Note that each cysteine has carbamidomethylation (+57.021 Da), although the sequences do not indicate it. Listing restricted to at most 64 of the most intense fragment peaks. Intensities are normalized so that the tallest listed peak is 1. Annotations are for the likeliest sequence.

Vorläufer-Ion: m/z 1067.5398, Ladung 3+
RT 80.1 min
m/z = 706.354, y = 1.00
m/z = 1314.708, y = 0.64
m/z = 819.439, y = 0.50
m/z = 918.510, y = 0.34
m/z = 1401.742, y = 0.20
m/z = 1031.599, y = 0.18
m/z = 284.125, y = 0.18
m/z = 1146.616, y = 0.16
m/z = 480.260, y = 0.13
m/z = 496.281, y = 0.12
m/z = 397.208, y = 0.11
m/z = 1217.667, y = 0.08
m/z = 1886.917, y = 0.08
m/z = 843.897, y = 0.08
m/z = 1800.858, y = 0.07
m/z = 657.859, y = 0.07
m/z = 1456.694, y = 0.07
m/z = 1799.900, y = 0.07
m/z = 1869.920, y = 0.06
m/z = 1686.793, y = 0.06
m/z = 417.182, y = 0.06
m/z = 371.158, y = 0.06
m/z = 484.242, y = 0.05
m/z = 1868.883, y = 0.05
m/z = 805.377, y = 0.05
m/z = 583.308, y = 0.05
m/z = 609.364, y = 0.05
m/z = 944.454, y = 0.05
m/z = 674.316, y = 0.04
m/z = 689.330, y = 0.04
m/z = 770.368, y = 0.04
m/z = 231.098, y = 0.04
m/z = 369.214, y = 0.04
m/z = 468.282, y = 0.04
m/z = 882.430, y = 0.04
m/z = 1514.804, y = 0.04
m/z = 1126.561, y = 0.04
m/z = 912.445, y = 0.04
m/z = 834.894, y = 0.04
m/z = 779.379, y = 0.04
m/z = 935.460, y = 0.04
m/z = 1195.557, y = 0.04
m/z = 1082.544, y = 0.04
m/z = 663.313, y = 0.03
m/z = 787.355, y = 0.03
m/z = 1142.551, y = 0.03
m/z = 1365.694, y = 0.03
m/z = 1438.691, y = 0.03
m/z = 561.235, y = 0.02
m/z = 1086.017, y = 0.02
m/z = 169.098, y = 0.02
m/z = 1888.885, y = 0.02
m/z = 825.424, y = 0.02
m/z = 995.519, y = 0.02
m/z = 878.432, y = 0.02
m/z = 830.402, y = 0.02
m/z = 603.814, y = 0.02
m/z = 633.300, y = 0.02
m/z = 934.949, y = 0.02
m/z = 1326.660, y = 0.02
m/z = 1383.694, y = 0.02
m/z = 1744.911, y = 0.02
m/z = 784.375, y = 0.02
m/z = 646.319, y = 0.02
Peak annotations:
m/z 480.260: y4
m/z 706.354: y6 +PE
m/z 819.439: y7 +I
m/z 918.510: y8 +V
m/z 1031.599: y9 +L
m/z 1146.616: y10 +D
m/z 1217.667: y11 +A
m/z 1314.708: y12 +P
m/z 657.859: y12^2
m/z 1401.742: y13 +S
m/z 1514.804: y14 +L
m/z 1744.911: y16 +TE
m/z 417.182: b4
m/z 561.235: b6 +SG
m/z 674.316: b7 +L
m/z 1456.694: b15
m/z 779.379: b16^2 +T
m/z 1686.793: b17 +E
m/z 843.897: b17^2
m/z 1799.900: b18 +L
m/z 1886.917: b19 +S
m/z 689.330: y6-NH3
m/z 1383.694: y27-H2O^2
m/z 787.355: b8-H2O
m/z 663.313: b14-H2O^2
m/z 1438.691: b15-H2O
m/z 770.368: b16-H2O^2
m/z 834.894: b17-H2O^2
m/z 1868.883: b19-H2O
m/z 934.949: b19-H2O^2
m/z 169.098: internal PA
m/z 231.098: internal TE
m/z 284.125: internal PAD
m/z 369.214: internal LSPA
m/z 371.158: internal SPAD
m/z 397.208: internal PADL
m/z 496.281: internal PADLV
m/z 609.364: internal PADLVI
First choice: MGIDSGLMGLGHSSITELSPADLVIPEGFTR (confident, 99%)
Monoisotopic mass: 3199.5893 Da
Precursor error: +2.6 ppm
Share of listed intensity explained: 85%
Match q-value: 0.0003
Order taken from the database: M1-D4, S5-G6, M8-I15, P26-E27, G28-R31

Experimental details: Peptides were produced with trypsin as the protease. Data were collected with HCD fragmentation on Q Exactive.